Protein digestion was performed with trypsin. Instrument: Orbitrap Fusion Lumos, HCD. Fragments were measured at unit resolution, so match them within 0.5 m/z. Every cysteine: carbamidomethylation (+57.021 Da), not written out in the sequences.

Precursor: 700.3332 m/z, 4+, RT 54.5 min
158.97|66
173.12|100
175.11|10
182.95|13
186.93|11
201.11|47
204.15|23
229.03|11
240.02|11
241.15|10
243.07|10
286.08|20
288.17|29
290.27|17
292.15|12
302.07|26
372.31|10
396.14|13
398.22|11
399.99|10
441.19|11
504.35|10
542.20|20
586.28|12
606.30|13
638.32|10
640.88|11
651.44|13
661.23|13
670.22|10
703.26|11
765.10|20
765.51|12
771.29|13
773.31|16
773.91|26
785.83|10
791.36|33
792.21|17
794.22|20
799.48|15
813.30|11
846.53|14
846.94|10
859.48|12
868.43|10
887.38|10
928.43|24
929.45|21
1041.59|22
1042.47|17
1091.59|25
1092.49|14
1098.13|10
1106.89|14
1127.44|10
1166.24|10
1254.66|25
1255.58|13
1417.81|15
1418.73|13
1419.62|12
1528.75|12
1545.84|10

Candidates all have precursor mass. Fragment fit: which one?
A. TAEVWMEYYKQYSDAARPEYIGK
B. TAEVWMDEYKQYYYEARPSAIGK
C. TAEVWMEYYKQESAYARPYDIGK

B

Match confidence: 99%
What each peak is: y2 at 204.15 | y8 at 799.48 | y9 at 928.43 | y10 at 1091.59 | y11 at 1254.66 | y12 at 1417.81 | y13 at 1545.84 | y18^2+ at 1106.89 | b2 at 173.12 | b3 at 302.07 | b4^2+ at 201.11 | y13-NH3 at 1528.75 | y13^2+ or b12^2+ at 773.31 | Imm-W at 158.97 | y10 iso1 at 1092.49 | y11 iso1 at 1255.58 | y12 iso1 at 1418.73